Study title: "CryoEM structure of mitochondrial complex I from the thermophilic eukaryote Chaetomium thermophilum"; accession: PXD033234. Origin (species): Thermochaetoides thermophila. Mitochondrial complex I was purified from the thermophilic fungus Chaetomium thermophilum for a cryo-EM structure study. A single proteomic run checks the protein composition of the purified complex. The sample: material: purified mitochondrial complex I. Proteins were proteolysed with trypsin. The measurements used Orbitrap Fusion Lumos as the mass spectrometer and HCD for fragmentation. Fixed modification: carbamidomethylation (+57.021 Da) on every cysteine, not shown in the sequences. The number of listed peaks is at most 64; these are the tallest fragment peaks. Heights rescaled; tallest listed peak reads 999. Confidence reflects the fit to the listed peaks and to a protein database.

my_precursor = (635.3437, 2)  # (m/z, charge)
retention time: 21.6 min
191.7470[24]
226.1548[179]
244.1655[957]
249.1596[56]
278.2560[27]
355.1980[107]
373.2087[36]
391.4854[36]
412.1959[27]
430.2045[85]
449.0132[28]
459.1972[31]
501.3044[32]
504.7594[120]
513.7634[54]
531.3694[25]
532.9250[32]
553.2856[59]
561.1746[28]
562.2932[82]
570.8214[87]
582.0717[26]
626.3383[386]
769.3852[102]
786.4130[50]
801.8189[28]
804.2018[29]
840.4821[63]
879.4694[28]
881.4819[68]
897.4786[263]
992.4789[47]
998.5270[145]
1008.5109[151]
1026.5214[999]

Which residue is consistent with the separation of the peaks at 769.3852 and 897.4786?
Gap 128.0934: lysine (K), residue mass 128.0950.

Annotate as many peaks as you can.
y2 = 244.17, y3 = 373.21, y4 = 501.30, y7 = 840.48, y10(2+) = 570.82, b4 = 430.20, b7 = 769.39, b8 = 897.48, b9 = 1026.52, b9(2+) = 513.76, b10(2+) = 562.29, y2-H2O = 226.15, y3-H2O = 355.20, b4-H2O = 412.20, b8-H2O = 879.47, b9-H2O = 1008.51, b9-H2O(2+) = 504.76, b10-H2O(2+) = 553.29, a9 = 998.53, precursor-H2O(2+) = 626.34

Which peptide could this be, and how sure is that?
ESGRPLEKEPK, 0.99

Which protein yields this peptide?
Septin-like protein (CTHT_0032480, G0S572, Chaetomium thermophilum), residues 563 to 573.